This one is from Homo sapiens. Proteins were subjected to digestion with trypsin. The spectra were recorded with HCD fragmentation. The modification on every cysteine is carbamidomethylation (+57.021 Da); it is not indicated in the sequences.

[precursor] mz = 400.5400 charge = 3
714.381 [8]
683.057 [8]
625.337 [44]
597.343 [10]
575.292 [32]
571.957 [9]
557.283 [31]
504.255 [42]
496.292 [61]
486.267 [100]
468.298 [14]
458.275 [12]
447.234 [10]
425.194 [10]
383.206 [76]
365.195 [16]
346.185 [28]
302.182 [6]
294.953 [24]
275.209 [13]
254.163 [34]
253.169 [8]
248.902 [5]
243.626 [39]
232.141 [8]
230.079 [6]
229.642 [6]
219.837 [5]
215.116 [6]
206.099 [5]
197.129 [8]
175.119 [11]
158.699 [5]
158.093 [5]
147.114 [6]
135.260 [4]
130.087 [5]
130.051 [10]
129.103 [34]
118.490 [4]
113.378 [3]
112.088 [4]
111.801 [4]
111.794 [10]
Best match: RPELEAGTNGR [90%]
PTMs: none | Formula: C48H82N18O18 | Explained intensity: 59% | Protein's organism: Homo sapiens | Neutral mass: 1198.598 Da | Order taken from the database: R1-P2
Fragment matches: [(112.088, "Imm-R-NH3"), (158.093, "y1-NH3"), (175.119, "y1"), (215.116, "y2-NH3"), (232.141, "y2"), (243.626, "y5-H2O++"), (254.163, "b2"), (346.185, "y3"), (365.195, "b3-H2O"), (383.206, "b3"), (447.234, "y4"), (468.298, "a4"), (496.292, "b4"), (504.255, "y5"), (557.283, "y6-H2O"), (575.292, "y6"), (597.343, "a5"), (625.337, "b5")]